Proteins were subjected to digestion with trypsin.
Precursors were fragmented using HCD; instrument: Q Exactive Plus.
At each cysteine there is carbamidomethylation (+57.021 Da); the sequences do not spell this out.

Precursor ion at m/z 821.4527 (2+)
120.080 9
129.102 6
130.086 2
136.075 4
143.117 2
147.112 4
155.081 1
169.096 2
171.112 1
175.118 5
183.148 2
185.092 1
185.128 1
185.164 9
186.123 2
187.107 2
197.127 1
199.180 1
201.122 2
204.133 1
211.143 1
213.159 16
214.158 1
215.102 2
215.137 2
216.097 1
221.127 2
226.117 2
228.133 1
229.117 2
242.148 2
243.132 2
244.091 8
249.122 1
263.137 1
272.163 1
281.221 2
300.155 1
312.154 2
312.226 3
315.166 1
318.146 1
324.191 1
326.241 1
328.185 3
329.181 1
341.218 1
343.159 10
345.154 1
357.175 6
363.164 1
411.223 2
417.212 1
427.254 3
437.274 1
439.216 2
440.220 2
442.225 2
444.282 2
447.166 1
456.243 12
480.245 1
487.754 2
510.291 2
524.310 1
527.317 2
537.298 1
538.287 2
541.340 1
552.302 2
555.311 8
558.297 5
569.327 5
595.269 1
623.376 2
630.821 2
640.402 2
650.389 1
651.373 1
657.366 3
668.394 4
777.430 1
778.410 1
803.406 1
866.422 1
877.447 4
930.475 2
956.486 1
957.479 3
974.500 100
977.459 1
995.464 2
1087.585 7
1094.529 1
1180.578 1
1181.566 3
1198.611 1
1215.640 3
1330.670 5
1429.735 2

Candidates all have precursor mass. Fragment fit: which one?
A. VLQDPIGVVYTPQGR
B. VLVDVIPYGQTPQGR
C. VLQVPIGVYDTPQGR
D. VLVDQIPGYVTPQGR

It is D, VLVDQIPGYVTPQGR. Matches among the b and y ions: 6 for A, 8 for B, 5 for C and 15 for D.

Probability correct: 0.99
Peaks accounted for: 974.500 [y9] | 213.159 [b2] | 456.243 [internal LVDQ] | 343.159 [internal VDQ] | 185.164 [a2] | 244.091 [internal DQ] | 555.311 [b5] | 1087.585 [y10] | 357.175 [internal DQI] | 558.297 [y5] | 175.118 [y1] | 1330.670 [y12] | 136.075 [immonium Y] | 668.394 [b6] | 877.447 [y8] | 657.366 [y6] | 312.226 [b3] | 427.254 [b4] | 1215.640 [y11] | 328.185 [internal LVD] | 957.479 [y9-NH3] | 440.220 [y4-NH3] | 538.287 [b5-NH3] | 215.102 [internal VD] | 187.107 [internal VD-CO] | 201.122 [internal VT] | 527.317 [a5] | 640.402 [a6] | 242.148 [internal QI] | 487.754 [y9++] | 226.117 [internal PQ] | 183.148 [internal IP-CO] | 1429.735 [y13] | 651.373 [b6-NH3] | 211.143 [internal IP] | 537.298 [b5-H2O] | 417.212 [internal PGYV] | 263.137 [internal YV] | 1198.611 [y11-NH3] | 956.486 [y9-H2O] | 650.389 [b6-H2O] | 803.406 [y7-NH3] | 216.097 [internal DQ-CO] | 318.146 [internal PGY] | 155.081 [internal PG]